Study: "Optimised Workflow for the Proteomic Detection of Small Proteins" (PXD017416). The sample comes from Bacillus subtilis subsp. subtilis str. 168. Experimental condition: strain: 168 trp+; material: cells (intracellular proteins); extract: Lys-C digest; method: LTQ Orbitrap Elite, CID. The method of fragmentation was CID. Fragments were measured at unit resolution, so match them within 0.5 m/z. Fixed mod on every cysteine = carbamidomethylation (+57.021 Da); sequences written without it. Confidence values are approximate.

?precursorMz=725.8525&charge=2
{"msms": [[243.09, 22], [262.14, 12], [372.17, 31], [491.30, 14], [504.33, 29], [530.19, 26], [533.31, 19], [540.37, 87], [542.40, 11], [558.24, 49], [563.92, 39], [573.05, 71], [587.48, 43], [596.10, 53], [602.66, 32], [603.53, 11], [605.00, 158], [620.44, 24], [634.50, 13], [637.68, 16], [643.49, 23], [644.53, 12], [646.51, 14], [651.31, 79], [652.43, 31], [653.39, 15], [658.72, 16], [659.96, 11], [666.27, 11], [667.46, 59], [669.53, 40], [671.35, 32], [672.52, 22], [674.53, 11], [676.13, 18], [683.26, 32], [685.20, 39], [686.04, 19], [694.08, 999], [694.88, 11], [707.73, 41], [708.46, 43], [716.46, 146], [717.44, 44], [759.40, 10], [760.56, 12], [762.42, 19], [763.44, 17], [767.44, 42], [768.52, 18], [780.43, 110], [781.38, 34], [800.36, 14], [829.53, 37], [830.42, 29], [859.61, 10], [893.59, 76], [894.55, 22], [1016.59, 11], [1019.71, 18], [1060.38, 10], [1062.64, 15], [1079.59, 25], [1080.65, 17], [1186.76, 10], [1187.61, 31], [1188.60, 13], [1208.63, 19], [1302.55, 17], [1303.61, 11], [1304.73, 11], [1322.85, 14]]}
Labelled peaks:
y4	504.33
y5	651.31
y6	780.43
y7	893.59
y8	1079.59
y9^2	605.00
y10^2	669.53
b2	243.09
b3	372.17
b4	558.24
b5	671.35
a4	530.19
y8^2 or b4-18	540.37
prec-18^2	716.46
y5 M+1	652.43
y6 M+1	781.38
y7 M+1	894.55
y8 M+1	1080.65
Likeliest peptide: LEEWIEM[Oxidation]SNRK [secure, 99%]
Molecular formula: C62H99N17O21S | Calculated mass: 1449.6922 Da | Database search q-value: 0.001 | Protein: General stress protein 13 (yugI, P80870) | Organism: Bacillus subtilis | Residues whose order the peaks leave open: S8-K11